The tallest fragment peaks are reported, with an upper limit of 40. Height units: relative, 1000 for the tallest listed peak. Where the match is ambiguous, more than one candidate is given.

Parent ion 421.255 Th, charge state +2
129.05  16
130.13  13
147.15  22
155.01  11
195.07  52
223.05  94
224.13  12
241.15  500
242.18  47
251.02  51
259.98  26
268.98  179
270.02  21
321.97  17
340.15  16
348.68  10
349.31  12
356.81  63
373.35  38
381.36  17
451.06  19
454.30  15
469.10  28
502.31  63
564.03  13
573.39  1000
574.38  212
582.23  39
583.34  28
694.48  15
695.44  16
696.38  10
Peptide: [Delta:H(2)C(2)]-EIAEILK
Assignment confidence: tentative, 45%
Other possibilities: anything else (tentative, 55%)
Explained peaks:
y1	147.15
a2	241.15
b2-H2O	251.02
y2	259.98
b2	268.98
y3	373.35
b4	469.10
y4	502.31
y5	573.39
y5+i	574.38
b5	582.23

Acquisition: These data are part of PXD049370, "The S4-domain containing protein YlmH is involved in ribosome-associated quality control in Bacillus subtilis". Sample origin: Bacillus subtilis subsp. subtilis str. 168. Experimental condition: strain: 168; material: cells; medium: LB; extract: anti-FLAG affinity pull-down, in-gel tryptic digest. The digesting enzyme was trypsin. Spectrometer: Q Exactive Plus. Fragment tolerance: 0.5 m/z.